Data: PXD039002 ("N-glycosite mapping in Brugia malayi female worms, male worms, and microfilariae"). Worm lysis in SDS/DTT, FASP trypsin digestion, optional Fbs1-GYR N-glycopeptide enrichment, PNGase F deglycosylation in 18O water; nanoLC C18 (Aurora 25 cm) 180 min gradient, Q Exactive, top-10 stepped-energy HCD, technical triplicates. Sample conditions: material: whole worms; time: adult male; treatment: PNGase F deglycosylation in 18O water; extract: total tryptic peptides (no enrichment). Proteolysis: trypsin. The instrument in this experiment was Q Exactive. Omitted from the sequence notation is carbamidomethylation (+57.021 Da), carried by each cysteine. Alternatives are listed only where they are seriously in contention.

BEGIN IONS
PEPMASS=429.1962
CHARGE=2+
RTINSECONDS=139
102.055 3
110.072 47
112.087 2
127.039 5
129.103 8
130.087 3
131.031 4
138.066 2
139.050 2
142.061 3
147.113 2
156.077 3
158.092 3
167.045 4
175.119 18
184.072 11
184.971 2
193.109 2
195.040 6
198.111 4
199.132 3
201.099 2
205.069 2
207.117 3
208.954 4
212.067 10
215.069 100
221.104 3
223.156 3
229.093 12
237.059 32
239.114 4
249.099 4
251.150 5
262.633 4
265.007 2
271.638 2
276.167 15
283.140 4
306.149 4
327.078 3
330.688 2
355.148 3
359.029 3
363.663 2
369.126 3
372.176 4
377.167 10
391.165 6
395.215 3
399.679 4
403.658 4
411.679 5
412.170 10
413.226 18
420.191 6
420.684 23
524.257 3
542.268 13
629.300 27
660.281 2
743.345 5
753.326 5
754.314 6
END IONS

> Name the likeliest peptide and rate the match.
NNSEHTR
Confidence: almost certain, 99%

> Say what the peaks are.
- imm. E, 102.055
- imm. H, 110.072
- imm. R-NH3, 112.087
- y1-NH3+, 158.092
- y1+, 175.119
- a2+, 201.099
- b2-NH3+, 212.067
- internal HT-H2O, 221.104
- b2+, 229.093
- internal HT, 239.114
- y4-H2O++, 262.633
- y4++, 271.638
- y2+, 276.167
- y5-H2O++, 306.149
- y6-NH3++, 363.663
- y6++, 372.176
- y3-H2O+, 395.215
- y3+, 413.226
- precursor-H2O++, 420.191
- precursor-NH3++, 420.684
- y4-H2O+, 524.257
- y4+, 542.268
- y5+, 629.300
- y6+, 743.345